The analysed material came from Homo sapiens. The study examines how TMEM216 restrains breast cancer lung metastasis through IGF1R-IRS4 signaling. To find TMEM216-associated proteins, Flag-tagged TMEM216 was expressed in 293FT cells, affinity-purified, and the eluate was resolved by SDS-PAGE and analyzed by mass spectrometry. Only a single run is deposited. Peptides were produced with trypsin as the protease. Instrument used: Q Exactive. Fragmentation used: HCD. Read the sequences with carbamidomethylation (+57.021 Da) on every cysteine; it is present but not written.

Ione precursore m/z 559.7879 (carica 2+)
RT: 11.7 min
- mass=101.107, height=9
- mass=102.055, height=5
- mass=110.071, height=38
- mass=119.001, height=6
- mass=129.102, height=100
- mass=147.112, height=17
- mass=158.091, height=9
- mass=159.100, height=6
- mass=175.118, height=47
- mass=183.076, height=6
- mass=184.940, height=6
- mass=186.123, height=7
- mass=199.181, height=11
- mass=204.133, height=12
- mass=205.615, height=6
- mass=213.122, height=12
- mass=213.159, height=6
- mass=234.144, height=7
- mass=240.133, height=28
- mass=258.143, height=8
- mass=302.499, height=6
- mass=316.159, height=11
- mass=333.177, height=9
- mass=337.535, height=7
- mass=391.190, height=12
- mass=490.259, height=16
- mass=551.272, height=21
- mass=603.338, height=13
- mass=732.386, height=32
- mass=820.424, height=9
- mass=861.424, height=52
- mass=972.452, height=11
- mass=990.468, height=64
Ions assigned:
175.118	y1
391.190	y3
490.259	y4
603.338	y5
732.386	y6
861.424	y7
990.468	y8
258.143	b2
158.091	y1-NH3
972.452	y8-H2O
240.133	b2-H2O
101.107	a1
551.272	precursor-NH3^2+
213.159	int LV
102.055	Imm-E
Leading candidate: KEEELVSER
Certainty: 99%
Other candidates: none close
Mods: none; Calculated monoisotopic mass: 1117.5615 Da; Error: -0.2 ppm; Share of listed intensity explained: 55%; Taxon: Homo sapiens; Observed mass: 1117.561 Da; Stretches of unproven order: S7-E8